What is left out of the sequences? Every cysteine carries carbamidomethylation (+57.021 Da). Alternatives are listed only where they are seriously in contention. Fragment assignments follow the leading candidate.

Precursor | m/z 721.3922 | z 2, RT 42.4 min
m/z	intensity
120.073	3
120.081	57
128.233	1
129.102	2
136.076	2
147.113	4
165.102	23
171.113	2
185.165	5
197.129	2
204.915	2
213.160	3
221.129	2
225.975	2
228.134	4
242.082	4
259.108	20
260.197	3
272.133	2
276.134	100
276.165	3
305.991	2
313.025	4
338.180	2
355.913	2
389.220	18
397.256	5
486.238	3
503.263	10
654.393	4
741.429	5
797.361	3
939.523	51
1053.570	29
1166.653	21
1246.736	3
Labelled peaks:
147.113  y1 +K
260.197  y2 +L
397.256  y3 +H
654.393  y6 +GSL
741.429  y7 +S
939.523  y9 +PT
1053.570  y10 +N
1166.653  y11 +I
276.134  b2 +FQ
389.220  b3 +I
503.263  b4 +N
129.102  y1-H2O
259.108  b2-NH3
486.238  b4-NH3
228.134  int(IN)
338.180  int(SLH)
120.081  imm(F)
Candidates:
1. FQINPTSGSLHLK	99%
Mods: none | Formula: C65H104N18O19 | Calculated mass: 1440.7725 Da | Error: -1.8 ppm | Bond coverage: 8 of 12 | From protein: Protocadherin beta-7 (PCDHB7, Q9Y5E2) | Organism: Homo sapiens | Residues the ladder does not order: F1-Q2, P5-T6, G8-L10

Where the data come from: Origin (species): Homo sapiens. Fragmented using HCD.